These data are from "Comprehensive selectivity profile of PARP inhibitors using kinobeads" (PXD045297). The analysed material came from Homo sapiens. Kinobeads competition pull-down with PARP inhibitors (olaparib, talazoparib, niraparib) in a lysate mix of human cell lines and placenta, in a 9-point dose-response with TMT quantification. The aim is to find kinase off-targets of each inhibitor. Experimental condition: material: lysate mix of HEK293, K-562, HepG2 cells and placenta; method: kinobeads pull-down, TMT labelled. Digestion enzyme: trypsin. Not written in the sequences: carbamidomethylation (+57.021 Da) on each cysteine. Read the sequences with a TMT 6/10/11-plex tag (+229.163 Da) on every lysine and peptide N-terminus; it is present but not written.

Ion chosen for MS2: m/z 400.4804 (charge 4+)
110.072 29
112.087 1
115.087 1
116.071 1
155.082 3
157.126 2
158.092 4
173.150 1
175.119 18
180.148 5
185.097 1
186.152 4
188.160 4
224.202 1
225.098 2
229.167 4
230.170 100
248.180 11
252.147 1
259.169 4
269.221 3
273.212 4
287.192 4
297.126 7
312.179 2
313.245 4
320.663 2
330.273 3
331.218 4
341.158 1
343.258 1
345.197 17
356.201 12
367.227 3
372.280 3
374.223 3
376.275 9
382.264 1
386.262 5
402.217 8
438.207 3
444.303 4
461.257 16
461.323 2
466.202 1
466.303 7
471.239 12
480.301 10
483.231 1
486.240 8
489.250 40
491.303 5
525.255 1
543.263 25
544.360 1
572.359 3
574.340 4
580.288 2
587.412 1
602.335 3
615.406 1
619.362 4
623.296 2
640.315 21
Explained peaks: 175.119 (y1) | 312.179 (y2) | 486.240 (y4) | 543.263 (y5) | 640.315 (y6) | 320.663 (y6 2+) | 345.197 (b1) | 402.217 (b2) | 489.250 (b3) | 602.335 (b4) | 480.301 (b5 2+) | 158.092 (y1-NH3) | 525.255 (y5-H2O) | 471.239 (b3-H2O) | 374.223 (a2) | 461.257 (a3) | 574.340 (a4) | 155.082 (int. PG) | 225.098 (int. SH) | 466.202 (int. PGSSH) | 615.406 (int. GSLK) | 110.072 (Imm-H) | 112.087 (Imm-R-NH3) | 230.170 (intact tag)
Proposed peptides:
1. N[Deamidated]GSLKPGSSHR (very high)
Mods: deamidation on N1 | Formula: C62[13C]8H117N19[15N]2O21 | Mass error: -1.1 ppm | Explained intensity: 70% | Bond coverage: 9 of 10 | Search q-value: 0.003 | Source protein: Tyrosine-protein kinase BTK (BTK, Q06187) | Organism: Homo sapiens | Stretches of unproven order: none